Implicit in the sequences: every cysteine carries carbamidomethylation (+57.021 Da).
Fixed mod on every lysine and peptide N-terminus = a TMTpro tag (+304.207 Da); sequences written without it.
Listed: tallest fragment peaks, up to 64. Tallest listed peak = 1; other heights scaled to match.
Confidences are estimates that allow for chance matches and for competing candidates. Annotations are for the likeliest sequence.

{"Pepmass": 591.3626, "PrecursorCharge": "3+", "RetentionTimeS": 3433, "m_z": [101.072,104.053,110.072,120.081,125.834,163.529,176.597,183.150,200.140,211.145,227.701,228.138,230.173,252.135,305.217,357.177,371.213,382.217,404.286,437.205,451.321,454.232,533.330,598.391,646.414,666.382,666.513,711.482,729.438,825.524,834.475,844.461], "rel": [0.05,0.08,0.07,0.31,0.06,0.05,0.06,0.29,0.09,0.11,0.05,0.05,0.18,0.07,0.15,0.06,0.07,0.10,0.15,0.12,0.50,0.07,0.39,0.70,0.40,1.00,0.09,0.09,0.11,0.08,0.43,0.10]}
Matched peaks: y1 +K (451.321); y2 +F (598.391); y3 +L (711.482); y4 +N (825.524); b1 +V (404.286); b3 +FD (666.382); b5 +PA (834.475); int LN-CO (200.140); int LN (228.138); Imm-F (120.081); tag ion (305.217)
Sequence: VFDPALNLFK - 99%
Modified residues: only the fixed ones | Molecular formula: C73[13C]14H136N14[15N]4O20 | Theoretical neutral mass: 1771.0529 Da | Precursor mass error: +7.3 ppm | Source protein: Ubiquitin-protein ligase E3B (Ube3b, Q9ES34)

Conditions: organism=Mus musculus. Conditions of this sample: material: medial prefrontal cortex. Peptides were produced with trypsin as the protease. For these measurements the instrument was Orbitrap Fusion Lumos.